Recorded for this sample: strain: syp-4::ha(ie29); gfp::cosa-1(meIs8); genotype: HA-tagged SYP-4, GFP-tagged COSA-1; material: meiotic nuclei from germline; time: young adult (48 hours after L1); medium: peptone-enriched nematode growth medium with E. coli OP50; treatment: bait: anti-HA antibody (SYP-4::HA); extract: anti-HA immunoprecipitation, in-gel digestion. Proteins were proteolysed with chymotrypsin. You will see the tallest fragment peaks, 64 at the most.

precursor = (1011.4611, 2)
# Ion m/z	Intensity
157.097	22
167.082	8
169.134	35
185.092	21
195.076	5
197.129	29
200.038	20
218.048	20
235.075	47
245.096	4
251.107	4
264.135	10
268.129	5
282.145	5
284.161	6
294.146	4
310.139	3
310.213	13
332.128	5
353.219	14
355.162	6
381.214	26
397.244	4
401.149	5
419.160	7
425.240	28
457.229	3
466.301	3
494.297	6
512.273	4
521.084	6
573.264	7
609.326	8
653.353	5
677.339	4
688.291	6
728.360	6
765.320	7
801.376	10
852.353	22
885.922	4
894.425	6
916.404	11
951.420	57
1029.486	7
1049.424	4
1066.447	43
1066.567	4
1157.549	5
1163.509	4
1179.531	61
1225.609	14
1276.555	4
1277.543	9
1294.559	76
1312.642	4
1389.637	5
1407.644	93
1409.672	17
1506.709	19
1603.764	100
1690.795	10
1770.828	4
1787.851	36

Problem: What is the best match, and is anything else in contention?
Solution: SM(+15.99)PSPVLDIDVSRDDQTM (99%)

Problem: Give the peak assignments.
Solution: 157.10 is PS-CO internal, 167.08 is PS-H2O internal, 169.13 is PV-CO internal, 185.09 is PS internal, 197.13 is PV internal, 235.08 is b2, 245.10 is M(+15.99)P internal, 251.11 is y2, 264.14 is PSP-H2O internal, 268.13 is b3-CH4SO, 282.15 is PSP internal, 284.16 is SPV internal, 310.21 is PVL internal, 332.13 is b3, 355.16 is b4-CH4SO, 381.21 is PSPV internal, 397.24 is SPVL internal, 401.15 is b4-H2O, 419.16 is b4, 425.24 is PVLD internal, 457.23 is LDID internal, 494.30 is PSPVL internal, 609.33 is PSPVLD internal, 653.35 is PVLDID internal, 728.36 is b7, 765.32 is y6, 852.35 is y7, 885.92 is y16-NH3²⁺, 894.43 is y16²⁺, 951.42 is y8, 1049.42 is y9-NH3, 1066.45 is y9, 1179.53 is y10, 1276.56 is y11-H2O, 1277.54 is y11-NH3, 1294.56 is y11, 1389.64 is y12-H2O, 1407.64 is y12, 1506.71 is y13, 1603.76 is y14, 1690.80 is y15, 1770.83 is y16-NH3, 1787.85 is y16

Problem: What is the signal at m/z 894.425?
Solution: m/z 894.425 represents y16²⁺, namely the last 16 residues (PSPVLDIDVSRDDQTM), charge 2+.

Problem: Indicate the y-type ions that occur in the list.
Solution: y2, y6, y7, y8, y9, y10, y11, y12, y13, y14, y15 and y16.

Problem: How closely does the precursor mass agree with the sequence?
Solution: The calculated value is m/z 1011.4614, and the resulting error is -0.3 ppm.